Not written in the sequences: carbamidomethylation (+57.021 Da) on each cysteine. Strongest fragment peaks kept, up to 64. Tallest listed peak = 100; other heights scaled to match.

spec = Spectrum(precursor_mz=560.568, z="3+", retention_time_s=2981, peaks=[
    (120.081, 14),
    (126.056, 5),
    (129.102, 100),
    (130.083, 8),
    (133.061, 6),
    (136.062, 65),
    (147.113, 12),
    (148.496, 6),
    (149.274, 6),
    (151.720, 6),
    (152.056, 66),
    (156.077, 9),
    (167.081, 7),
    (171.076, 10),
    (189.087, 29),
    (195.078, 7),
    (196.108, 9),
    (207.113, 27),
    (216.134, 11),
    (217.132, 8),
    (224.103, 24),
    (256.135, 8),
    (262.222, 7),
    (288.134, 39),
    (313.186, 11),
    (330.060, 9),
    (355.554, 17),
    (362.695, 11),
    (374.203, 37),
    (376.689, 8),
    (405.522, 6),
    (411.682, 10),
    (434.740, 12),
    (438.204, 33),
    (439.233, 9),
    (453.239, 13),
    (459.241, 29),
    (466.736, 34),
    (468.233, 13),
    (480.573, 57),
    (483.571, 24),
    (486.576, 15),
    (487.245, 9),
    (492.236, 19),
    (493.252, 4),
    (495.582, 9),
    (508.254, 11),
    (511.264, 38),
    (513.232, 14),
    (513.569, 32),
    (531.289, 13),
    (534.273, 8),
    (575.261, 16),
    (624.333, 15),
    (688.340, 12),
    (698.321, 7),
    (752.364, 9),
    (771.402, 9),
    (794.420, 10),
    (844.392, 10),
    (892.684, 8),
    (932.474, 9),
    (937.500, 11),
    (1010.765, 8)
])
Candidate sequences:
- TSPS[Phospho]KS[Phospho]PFLHSGM[Oxidation]K: very low
- TS[Phospho]PSKS[Phospho]PFLHSGM[Oxidation]K: very low
- TS[Phospho]PS[Phospho]KSPFLHSGM[Oxidation]K: very low
- T[Phospho]SPSKS[Phospho]PFLHSGM[Oxidation]K: very low
The fragments leave the site open.
Protein: AT-rich interactive domain-containing protein 1A (ARID1A, O14497)
Protein positions: 1599-1612
Species: Homo sapiens
Precursor neutral mass: 1678.682 Da
Interpreted peaks (first sequence):
mz,ion
120.081,Imm-F
129.102,y1-H2O
147.113,y1
171.076,b2-H2O
189.087,b2
256.135,y5-CH4SO^2
288.134,y5^2
374.203,y4-CH4SO
434.740,y8-CH4SO^2
438.204,y4
466.736,y8^2
511.264,y5-CH4SO
575.261,y5
688.340,y6
932.474,y8

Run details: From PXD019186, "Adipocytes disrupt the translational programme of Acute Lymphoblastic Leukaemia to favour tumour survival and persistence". In terms of species, the sample is from Homo sapiens. Recorded for this sample: strain: Nalm-6; material: leukaemia cells isolated from co-culture; health: acute lymphoblastic leukaemia; medium: RPMI 1640 with 10% FBS; extract: phosphopeptides (TiO2 enrichment). Proteins were cut into peptides with trypsin. The measurements were made on Q Exactive.